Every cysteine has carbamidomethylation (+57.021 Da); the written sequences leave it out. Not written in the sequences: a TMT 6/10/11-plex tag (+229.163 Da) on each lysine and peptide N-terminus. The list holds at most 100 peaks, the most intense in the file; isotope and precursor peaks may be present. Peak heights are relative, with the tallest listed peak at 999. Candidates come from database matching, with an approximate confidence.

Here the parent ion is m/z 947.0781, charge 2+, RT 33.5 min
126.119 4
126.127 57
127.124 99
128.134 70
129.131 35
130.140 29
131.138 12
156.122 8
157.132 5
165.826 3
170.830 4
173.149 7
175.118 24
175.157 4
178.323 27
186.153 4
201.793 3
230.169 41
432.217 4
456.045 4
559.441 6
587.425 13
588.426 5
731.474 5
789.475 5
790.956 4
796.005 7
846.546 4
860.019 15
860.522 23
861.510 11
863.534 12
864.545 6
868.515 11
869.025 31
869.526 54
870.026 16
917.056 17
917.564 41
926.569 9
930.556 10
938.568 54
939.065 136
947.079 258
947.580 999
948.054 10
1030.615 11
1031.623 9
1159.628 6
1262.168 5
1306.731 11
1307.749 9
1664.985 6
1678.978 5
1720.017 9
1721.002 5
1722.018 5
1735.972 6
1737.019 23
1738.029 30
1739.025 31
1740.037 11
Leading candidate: KFEQLKQER
Probability correct: 99%
Chemical formula: C77[13C]12H148N19[15N]3O22; Explained intensity: 34%; Bonds covered: 5 of 8; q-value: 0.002; Organism: Homo sapiens; Order taken from the database: F2-E3, Q4-L5, Q7-E8
Identified fragments:
reporter	126.119
reporter	126.127
reporter	127.124
reporter	128.134
reporter	129.131
reporter	130.140
reporter	131.138
y1	175.118
cleaved tag	230.169
y3	432.217
b1	587.425
b1 M+1	588.426
b6^2+	731.474
y4	789.475
b8^2+	860.019
b8^2+ M+1	860.522
b3	863.534
b3 M+1	864.545
parent-NH3^2+	938.568
parent^2+	947.079
y6	1030.615
y6 M+1	1031.623
y8	1306.731

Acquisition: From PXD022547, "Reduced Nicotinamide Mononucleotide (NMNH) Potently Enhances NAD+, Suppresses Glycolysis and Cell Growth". The biological source of the sample is Homo sapiens. The sample: material: cultured cells. Digest: trypsin. Mass spectrometer: Orbitrap Fusion Lumos. Fragmentation method: HCD.